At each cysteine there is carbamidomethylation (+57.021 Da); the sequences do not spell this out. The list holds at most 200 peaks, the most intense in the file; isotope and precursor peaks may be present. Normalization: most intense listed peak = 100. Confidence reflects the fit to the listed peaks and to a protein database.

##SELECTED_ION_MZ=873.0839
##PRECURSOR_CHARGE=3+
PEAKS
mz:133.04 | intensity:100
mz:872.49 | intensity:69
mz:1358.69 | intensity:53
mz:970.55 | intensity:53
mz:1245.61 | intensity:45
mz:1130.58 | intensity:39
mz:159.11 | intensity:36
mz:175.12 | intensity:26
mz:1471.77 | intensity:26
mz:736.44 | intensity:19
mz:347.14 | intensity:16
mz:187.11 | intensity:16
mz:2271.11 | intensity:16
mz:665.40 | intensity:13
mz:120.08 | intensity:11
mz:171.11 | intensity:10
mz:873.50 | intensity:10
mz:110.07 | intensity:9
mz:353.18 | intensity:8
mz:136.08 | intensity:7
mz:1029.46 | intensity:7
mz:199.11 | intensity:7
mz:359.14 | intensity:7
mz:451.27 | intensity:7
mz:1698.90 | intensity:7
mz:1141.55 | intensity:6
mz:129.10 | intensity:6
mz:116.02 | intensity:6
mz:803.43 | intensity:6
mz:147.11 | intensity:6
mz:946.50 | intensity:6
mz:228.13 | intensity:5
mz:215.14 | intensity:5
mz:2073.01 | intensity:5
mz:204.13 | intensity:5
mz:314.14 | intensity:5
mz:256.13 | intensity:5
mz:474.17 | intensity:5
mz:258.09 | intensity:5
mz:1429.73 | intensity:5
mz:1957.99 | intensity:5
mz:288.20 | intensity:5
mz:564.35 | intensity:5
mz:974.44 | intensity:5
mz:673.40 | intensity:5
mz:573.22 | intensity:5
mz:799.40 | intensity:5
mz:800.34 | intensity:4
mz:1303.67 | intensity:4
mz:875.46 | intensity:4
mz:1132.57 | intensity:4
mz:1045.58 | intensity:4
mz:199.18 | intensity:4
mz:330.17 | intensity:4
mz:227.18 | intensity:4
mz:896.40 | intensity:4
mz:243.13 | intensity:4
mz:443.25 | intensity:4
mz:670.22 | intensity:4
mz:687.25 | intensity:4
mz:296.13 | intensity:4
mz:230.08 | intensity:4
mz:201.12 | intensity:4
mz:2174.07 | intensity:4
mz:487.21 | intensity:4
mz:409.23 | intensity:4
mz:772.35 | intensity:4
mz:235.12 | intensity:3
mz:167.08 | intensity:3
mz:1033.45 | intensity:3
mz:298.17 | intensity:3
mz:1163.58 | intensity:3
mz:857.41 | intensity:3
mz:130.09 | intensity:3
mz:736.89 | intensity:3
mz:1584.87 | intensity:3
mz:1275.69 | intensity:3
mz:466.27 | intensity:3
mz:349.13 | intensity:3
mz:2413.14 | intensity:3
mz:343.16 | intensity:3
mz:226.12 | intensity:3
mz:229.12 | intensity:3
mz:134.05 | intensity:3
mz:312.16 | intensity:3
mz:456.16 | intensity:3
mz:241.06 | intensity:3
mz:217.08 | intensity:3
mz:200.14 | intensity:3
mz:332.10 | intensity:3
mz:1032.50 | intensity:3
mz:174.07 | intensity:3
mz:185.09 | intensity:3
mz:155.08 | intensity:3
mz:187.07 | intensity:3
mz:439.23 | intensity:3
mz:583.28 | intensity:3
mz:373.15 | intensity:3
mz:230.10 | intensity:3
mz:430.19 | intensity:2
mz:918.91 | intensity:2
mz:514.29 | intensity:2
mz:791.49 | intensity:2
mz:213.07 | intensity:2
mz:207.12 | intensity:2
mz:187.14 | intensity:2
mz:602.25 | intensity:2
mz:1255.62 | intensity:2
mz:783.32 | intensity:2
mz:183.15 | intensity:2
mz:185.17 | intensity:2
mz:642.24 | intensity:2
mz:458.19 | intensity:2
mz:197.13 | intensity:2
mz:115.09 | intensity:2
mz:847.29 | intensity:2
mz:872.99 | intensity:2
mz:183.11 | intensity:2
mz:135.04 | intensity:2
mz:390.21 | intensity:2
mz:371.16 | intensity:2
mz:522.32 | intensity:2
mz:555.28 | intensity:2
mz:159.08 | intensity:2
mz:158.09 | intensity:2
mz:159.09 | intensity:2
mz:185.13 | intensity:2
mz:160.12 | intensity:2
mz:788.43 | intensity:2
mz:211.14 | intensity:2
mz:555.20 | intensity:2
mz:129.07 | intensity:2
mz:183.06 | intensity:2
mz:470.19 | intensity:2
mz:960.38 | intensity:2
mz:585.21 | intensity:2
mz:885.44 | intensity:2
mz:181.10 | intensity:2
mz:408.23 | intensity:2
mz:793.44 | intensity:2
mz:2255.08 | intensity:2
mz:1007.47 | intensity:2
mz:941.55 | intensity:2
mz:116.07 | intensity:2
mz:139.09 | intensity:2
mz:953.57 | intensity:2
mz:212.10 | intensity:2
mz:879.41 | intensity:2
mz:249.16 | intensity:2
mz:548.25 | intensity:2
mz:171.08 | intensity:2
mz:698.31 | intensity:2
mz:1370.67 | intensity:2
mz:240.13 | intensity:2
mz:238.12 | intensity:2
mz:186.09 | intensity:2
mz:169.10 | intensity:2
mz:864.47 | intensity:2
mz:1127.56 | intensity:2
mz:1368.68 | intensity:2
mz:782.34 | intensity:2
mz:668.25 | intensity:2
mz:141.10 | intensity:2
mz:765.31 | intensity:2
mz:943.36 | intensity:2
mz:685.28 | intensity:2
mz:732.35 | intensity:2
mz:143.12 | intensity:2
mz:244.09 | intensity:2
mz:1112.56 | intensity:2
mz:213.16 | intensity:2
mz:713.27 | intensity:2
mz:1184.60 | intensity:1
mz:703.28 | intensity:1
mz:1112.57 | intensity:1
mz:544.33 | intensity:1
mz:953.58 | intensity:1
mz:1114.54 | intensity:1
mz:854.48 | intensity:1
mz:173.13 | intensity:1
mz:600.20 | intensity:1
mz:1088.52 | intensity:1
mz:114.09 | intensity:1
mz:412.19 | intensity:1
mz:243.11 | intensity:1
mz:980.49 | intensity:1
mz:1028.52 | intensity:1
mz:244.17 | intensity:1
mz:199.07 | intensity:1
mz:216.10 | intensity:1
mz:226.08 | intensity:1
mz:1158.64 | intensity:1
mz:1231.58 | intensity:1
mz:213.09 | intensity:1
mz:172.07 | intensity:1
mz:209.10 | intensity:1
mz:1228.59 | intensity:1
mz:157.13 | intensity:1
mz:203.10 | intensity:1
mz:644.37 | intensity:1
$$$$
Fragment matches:
mz,ion
110.07,imm. H
133.04,imm. C(cam)
134.05,imm. C(cam) isotope
136.08,imm. Y
158.09,y1-NH3+
159.11,a2+
160.12,a2+ isotope
169.10,b2-H2O+
171.11,int(PT-CO)
175.12,y1+
181.10,int(PT-H2O)
187.11,b2+
187.14,int(TL-CO)
197.13,int(TL-H2O)
199.07,int(TD-H2O)
199.11,int(PT)
199.18,int(LL-CO)
200.14,int(NL-CO)
201.12,int(LD-CO)
207.12,int(PH-CO)
209.10,int(HA)
215.14,int(TL)
217.08,int(TD)
227.18,int(LL)
228.13,int(NL)
229.12,int(LD)
230.08,int(DN)
230.10,int(CP-CO)
235.12,int(PH)
258.09,int(CP)
288.20,y2+
296.13,int(PTD-H2O)
314.14,int(PTD)
343.16,int(DNL)
347.14,b3+
359.14,int(CPT)
371.16,int(PTDG)
430.19,int(SDNL)
451.27,y3+
458.19,int(PTDGS)
474.17,int(CPTD)
564.35,y4+
573.22,int(PTDGSD)
665.40,y5+
736.44,y6+
970.55,y8+
1112.57,y9-H2O+
1130.58,y9+
1228.59,y10-NH3+
1245.61,y10+
1358.69,y11+
1471.77,y12+
1584.87,y13+
1698.90,y14+
1957.99,y17+
2073.01,y18+
2174.07,y19+
2271.11,y20+
2413.14,y21-H2O+
Candidates, best first:
1) SVCPTDGSDNLLLDCPHATLYLR (almost certain)
Matched intensity: 59%
Backbone bonds with an ion: 18 of 22
Taxon: Spodoptera frugiperda
Observed mass: 2616.230 Da
Order not shown by the fragments: S1-V2, G7-D9, P16-H17

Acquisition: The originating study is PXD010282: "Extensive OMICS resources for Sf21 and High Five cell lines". The study's record names Spodoptera frugiperda and Trichoplusia ni. Sample conditions: strain: Sf21; material: cells; extract: tryptic peptides, high pH reversed-phase prefractionated; method: MaxQuant Andromeda peak list, HCD FTMS. Cleavage enzyme: trypsin. Fragments with a clear isotope pattern were recalculated as singly charged ions.